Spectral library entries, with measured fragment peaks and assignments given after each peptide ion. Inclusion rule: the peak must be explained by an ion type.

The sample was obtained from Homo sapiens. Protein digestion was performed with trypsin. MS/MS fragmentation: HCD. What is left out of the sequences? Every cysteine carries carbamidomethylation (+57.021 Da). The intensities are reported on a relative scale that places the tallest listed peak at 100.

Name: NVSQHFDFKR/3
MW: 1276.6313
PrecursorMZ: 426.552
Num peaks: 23
110.072 43 immonium H
120.081 26 immonium F
175.119 40 y1
186.124 95 a2
214.118 17 b2
216.098 10 internal-SQ
225.645 39 y3²⁺
257.141 4 internal-HF-CO
285.135 10 internal-HF
286.187 4 y2-NH3
303.214 17 y2
335.147 10 internal-SQH-H2O
353.158 20 internal-SQH
356.691 3 y5²⁺
400.161 4 internal-HFD
450.283 44 y3
480.248 13 y7-H2O²⁺
480.740 18 y7-NH3²⁺
532.767 100 y8²⁺
565.311 42 y4
582.302 11 y9²⁺
712.377 87 y5
849.438 48 y6
Probability: 0.99

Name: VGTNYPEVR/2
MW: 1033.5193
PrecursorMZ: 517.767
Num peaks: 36
129.102 1 a2
136.076 4 immonium Y
157.097 5 b2
159.076 3 internal-GT
175.119 8 y1
198.087 5 internal-TN-H2O
216.098 10 internal-TN
240.134 1 b3-H2O
250.119 2 internal-NY-CO
255.109 3 internal-GTN-H2O
258.145 5 b3
273.119 2 internal-GTN
274.187 32 y2
278.114 2 internal-NY
354.176 3 b4-H2O
355.161 8 b4-NH3
361.151 3 internal-TNY-H2O
372.187 2 b4
379.162 2 internal-TNY
403.231 4 y3
430.718 2 y7-H2O²⁺
436.184 3 internal-GTNY
459.227 3 y8-H2O²⁺
483.258 2 y4-NH3
500.283 100 y4
507.258 2 a5
508.761 2 p-H2O²⁺
509.261 3 p-H2O²⁺+i
535.254 5 b5
663.346 27 y5
743.334 2 b7-H2O
760.365 2 y6-NH3
777.388 19 y6
878.435 6 y7
917.448 3 y8-H2O
935.459 13 y8
Probability: 0.99

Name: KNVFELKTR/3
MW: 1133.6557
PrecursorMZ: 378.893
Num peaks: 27
113.071 2 b2-H2O²⁺
120.081 7 immonium F
175.119 2 y1
186.124 12 internal-NV-CO
202.635 2 y3²⁺
214.119 11 internal-NV
226.119 1 b2-NH3
259.177 38 y4²⁺
276.167 19 y2
314.692 2 y5-H2O²⁺
325.188 3 b3-NH3
342.213 3 b3
361.186 2 internal-NVF
372.888 2 p-H2O³⁺
373.218 100 p-NH3³⁺
397.233 9 y6²⁺
404.262 22 y3
446.764 8 y7²⁺
472.260 2 b4-NH3
489.284 2 b4
495.275 5 y8-NH3²⁺
503.789 33 y8²⁺
517.348 12 y4
601.302 6 b5-NH3
618.326 11 b5
646.388 9 y5
793.460 20 y6
Probability: 0.99

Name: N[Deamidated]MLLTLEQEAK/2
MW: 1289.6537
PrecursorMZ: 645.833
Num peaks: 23
129.102 10 y1-H2O
130.086 7 y1-NH3
147.113 8 y1
201.124 9 y2-NH3
218.150 12 y2
219.080 66 a2
229.064 6 b2-H2O
247.075 100 b2
329.183 12 y3-H2O
332.163 8 a3
347.192 7 y3
360.158 35 b3
457.243 10 y4-H2O
458.225 10 y4-NH3
475.251 14 y4
556.281 8 b5-H2O
586.283 10 y5-H2O
604.293 23 y5
717.378 26 y6
818.426 63 y7
913.500 8 y8-H2O
931.510 36 y8
1044.593 14 y9
Probability: 0.99